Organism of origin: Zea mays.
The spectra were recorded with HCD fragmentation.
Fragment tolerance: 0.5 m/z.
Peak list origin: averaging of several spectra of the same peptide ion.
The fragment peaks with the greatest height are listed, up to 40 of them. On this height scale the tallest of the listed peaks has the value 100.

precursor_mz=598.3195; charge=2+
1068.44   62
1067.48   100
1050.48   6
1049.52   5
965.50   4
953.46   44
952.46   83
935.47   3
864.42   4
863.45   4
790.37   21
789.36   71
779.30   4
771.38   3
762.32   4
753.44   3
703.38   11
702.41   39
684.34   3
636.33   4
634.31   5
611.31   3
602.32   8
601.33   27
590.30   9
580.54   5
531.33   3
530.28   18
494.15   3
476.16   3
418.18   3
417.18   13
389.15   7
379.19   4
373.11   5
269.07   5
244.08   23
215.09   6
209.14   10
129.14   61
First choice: KDYSTAILER, probability 99%
Modified residues: none | Molecular formula: C52H86N14O18 | Theoretical neutral mass: 1194.6245 Da | Backbone bonds with an ion: 7 of 9 | Order not fixed by the main ion series: L8-R10
Matched peaks: 417.18 y3, 530.28 y4, 601.33 y5, 702.41 y6, 789.36 y7, 952.46 y8, 1067.48 y9, 244.08 b2, 494.15 b4, 779.30 b7, 684.34 y6-H2O, 771.38 y7-H2O, 935.47 y8-NH3, 1049.52 y9-H2O, 1050.48 y9-NH3, 389.15 b3-H2O, 476.16 b4-H2O, 762.32 b7-NH3, 379.19 a3, 590.30 p-NH3++, 418.18 y3 13C, 531.33 y4 13C, 602.32 y5 13C, 703.38 y6 13C, 790.37 y7 13C, 953.46 y8 13C, 1068.44 y9 13C